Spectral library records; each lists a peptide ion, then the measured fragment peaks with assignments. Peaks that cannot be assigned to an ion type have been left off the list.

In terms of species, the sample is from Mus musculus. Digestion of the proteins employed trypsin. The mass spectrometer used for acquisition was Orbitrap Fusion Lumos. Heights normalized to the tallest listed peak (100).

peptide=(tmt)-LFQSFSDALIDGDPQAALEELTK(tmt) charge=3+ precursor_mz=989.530
120.0806 40 immonium F
198.1233 11 internal PQ-CO
215.1388 6 internal LT
226.1182 77 internal PQ
230.1698 68 tag ion
235.1073 6 internal SF
243.1334 8 internal LE
259.0922 6 internal EE
274.1030 8 internal SDA
297.1554 53 internal PQA
315.2591 9 a1+
343.2539 22 b1+
368.1925 32 internal PQAA
372.1760 7 internal LEE
376.2753 86 y1+
401.1661 12 internal IDGD
477.3229 89 y2+
481.2759 6 internal PQAAL
490.3219 26 b2+
590.4069 47 y3+
610.3188 7 internal PQAALE
618.3809 53 b3+
656.3710 6 y10-NH3++
664.8847 9 y10++
687.4020 19 b4-H2O+
701.4386 9 y4-H2O+
705.4124 46 b4+
719.4492 61 y4+
824.4850 8 a5+
830.4810 10 y5-H2O+
848.4915 70 y5+
852.4805 28 b5+
939.5114 16 b6+
961.5756 57 y6+
1032.6116 49 y7+
1037.5215 6 b7-NH3+
1054.5391 98 b7+
1097.5809 6 a8+
1103.6489 33 y8+
1125.5756 100 b8+
1210.6669 7 a9+
1231.7078 7 y9+
1238.6588 61 b9+
1328.7596 53 y10+
1351.7439 20 b10+
1466.7693 25 b11+
1620.8015 6 b13-H2O+
1621.8049 8 b13-NH3+
1638.8157 52 b13+
Assignment confidence: confident

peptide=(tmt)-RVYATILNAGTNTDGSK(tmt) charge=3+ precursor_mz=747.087
216.0975 10 internal TN
230.1698 100 tag ion
376.2752 60 y1+
410.7471 23 b5++
463.3071 17 y2+
467.2890 58 b6++
520.3284 98 y3+
523.8306 63 b7++
580.8523 98 b8++
616.3713 40 b9++
617.3499 8 y4-H2O+
635.3555 63 y4+
644.8815 37 b10++
686.4007 8 b11-H2O++
695.4050 15 b11++
736.4029 41 y5+
741.0763 18 precursor-H2O+++
752.4262 11 b12++
803.4595 10 b5-NH3+
820.4857 23 b5+
833.4163 10 y6-NH3+
850.4456 36 y6+
905.5748 27 a6+
933.5697 35 b6+
951.4927 11 y7+
1008.5126 38 y8+
1018.6599 15 a7+
1046.6534 23 b7+
1079.5499 19 y9+
1160.6953 22 b8+
1193.5919 16 y10+
1203.7388 17 a9+
1231.7317 11 b9+
1288.7555 14 b10+
Assignment confidence: confident

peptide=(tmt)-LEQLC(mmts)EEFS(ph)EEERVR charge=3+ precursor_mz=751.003
102.0548 10 immonium E
120.0805 21 immonium F
175.1186 20 y1+
215.6476 14 y3++
230.1698 23 tag ion
274.1871 6 y2+
280.1689 12 y4++
315.2592 6 a1+
343.2539 11 b1+
344.6901 11 y5++
409.2114 5 y6++
443.7222 4 y7-H3PO4++
444.3014 4 a2+
472.2963 21 b2+
517.2560 20 y8-H3PO4++
542.3036 5 y4-NH3+
581.7778 9 y9-H3PO4++
582.2791 10 y9-H3PO4++ 13C
600.3549 43 b3+
671.3466 5 y5-NH3+
685.4443 4 a4+
713.4390 32 b4+
718.3445 100 precursor-H3PO4+++
862.4360 14 b5+
886.4368 8 y7-H3PO4+
905.8894 4 y14-H3PO4++
940.4225 5 b13-H3PO4++
940.9231 11 b13-H3PO4++ 13C
963.4820 6 a6+
991.4775 20 b6+
1033.5044 6 y8-H3PO4+
1120.5208 19 b7+
1162.5475 5 y9-H3PO4+
Assignment confidence: confident

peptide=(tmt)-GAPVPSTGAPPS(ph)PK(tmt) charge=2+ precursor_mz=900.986
230.1698 27 tag ion
259.1963 2 a1+
287.1914 7 b1+
330.2339 11 a2+
358.2285 28 b2+
376.2752 8 y1+
414.1974 3 internal PSTGA
455.2810 9 b3+
473.3279 47 y2+
511.2499 2 internal PSTGAP
526.3544 20 a4+
542.3494 41 y3-H3PO4+
554.3493 45 b4+
575.3256 3 y10-H3PO4++
639.4026 7 y4-H3PO4+
736.4549 35 y5-H3PO4+
738.4341 4 b6+
807.4924 4 y6-H3PO4+
834.4310 5 y5+
839.4830 5 b7+
851.9971 100 precursor-H3PO4++
864.5103 3 y7-H3PO4+
896.5024 9 b8+
939.5452 16 a9+
965.5585 2 y8-H3PO4+
967.5397 41 b9+
1052.5901 3 y9-H3PO4+
1064.5944 2 b10+
1149.6455 22 y10-H3PO4+
1230.6674 9 b12-H3PO4+
1345.7683 7 y12-H3PO4+
Assignment confidence: confident